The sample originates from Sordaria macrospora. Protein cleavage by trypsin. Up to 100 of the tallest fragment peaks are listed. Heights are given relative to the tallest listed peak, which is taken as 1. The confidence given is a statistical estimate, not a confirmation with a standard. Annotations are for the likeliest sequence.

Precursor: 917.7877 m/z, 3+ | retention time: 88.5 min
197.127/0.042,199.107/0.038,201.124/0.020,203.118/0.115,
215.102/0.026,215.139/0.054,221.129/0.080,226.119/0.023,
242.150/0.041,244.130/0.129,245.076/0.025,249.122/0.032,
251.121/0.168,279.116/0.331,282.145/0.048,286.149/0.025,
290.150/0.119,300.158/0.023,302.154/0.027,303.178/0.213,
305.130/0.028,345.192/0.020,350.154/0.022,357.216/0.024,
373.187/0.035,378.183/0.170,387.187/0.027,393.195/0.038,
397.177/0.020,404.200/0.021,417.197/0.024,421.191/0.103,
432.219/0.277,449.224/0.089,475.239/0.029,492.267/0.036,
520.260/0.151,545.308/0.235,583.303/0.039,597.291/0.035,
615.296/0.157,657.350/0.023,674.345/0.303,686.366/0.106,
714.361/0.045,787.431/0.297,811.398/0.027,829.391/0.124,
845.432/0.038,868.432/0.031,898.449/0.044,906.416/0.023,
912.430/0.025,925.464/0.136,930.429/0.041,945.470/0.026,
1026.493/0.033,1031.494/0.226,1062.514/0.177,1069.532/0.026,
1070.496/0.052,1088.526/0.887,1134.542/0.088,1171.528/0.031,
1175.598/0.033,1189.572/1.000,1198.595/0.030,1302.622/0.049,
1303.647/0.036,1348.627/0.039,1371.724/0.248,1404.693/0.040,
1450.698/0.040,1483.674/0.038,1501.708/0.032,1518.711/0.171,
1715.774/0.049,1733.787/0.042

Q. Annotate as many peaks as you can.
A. 197.127 = internal TL-18, 199.107 = internal PT, 201.124 = internal SI, 215.102 = internal DV, 215.139 = internal TL, 242.150 = internal VAA, 245.076 = internal DE, 251.121 = a2, 279.116 = b2, 282.145 = internal PTT-18, 286.149 = y2-17, 300.158 = internal PTT, 302.154 = internal MVA, 303.178 = y2, 373.187 = internal MVAA, 378.183 = b3, 387.187 = internal PTTS, 417.197 = internal TSID, 432.219 = y3, 449.224 = b4, 492.267 = a5, 520.260 = b5, 545.308 = y4, 615.296 = internal PTTSID, 674.345 = y5, 787.431 = y6, 898.449 = y7-18, 1031.494 = y8, 1070.496 = y9-18, 1088.526 = y9, 1134.542 = b11, 1189.572 = y10, 1302.622 = y24(2+), 1348.627 = b13, 1501.708 = y13-17, 1518.711 = y13, 1715.774 = y15-17

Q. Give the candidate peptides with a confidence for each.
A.
  FMVAAPTTSIDVDTLTGDEIEIEQR, 99%

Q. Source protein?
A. Methylthioribose-1-phosphate isomerase (MRI1, A0A8S9A081), residues 286 to 310.

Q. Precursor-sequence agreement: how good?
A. The m/z calculates to 917.7846, so the error is +3.4 ppm.

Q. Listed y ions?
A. y2, y3, y4, y5, y6, y8, y9, y10, y13 and y24.

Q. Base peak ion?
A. At m/z 1189.572: y10, corresponding to the last 10 residues (TGDEIEIEQR), charge 1+.